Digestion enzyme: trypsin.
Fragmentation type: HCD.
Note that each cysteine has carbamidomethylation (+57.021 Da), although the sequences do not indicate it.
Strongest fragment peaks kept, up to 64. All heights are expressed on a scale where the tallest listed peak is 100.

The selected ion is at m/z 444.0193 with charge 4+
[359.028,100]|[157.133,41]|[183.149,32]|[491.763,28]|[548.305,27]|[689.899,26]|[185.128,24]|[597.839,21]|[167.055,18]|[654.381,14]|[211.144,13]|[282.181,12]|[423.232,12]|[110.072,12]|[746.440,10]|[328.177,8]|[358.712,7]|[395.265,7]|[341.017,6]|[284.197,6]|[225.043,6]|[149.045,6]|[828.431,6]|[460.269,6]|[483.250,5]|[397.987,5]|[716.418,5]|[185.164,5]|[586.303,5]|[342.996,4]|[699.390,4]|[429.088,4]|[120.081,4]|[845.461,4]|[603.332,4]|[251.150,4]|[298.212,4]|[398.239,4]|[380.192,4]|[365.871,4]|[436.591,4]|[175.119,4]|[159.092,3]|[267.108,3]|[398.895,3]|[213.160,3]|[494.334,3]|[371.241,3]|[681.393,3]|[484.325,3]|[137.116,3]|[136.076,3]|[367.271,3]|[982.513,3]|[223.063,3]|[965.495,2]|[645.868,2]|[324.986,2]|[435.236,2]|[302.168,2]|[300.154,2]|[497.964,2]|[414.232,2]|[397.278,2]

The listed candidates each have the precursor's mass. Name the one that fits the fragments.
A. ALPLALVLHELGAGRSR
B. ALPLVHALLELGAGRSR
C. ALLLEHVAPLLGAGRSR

Candidate A. Matched b and y ions stand at 23 for A, 15 for B and 7 for C.

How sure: very strong, 99%
Fragment annotation: {"H immonium": 110.072, "a2": 157.133, "y1": 175.119, "int LP-CO": 183.149, "b2": 185.128, "int LV-CO": 185.164, "int LP": 211.144, "int LV": 213.160, "int LH": 251.150, "int HE": 267.108, "b3": 282.181, "int ALV": 284.197, "int LAL": 298.212, "int ELG": 300.154, "y6^2": 302.168, "y9^3": 328.177, "y7^2": 358.712, "y10^3": 365.871, "a4": 367.271, "int LHE": 380.192, "b4": 395.265, "int LALV": 397.278, "y15^4": 397.987, "y15^4+i": 398.239, "y11^3": 398.895, "y8-H2O^2": 414.232, "y8^2": 423.232, "y12^3": 436.591, "y13^3": 460.269, "y9-NH3^2": 483.250, "y9^2": 491.763, "int PLALV": 494.334, "y14^3": 497.964, "y10^2": 548.305, "y6-NH3": 586.303, "y11^2": 597.839, "y6": 603.332, "y12-NH3^2": 645.868, "y12^2": 654.381, "y13-NH3^2": 681.393, "y13^2": 689.899, "y7-NH3": 699.390, "y7": 716.418, "y14^2": 746.440, "y8-NH3": 828.431, "y8": 845.461, "y9-NH3": 965.495, "y9": 982.513}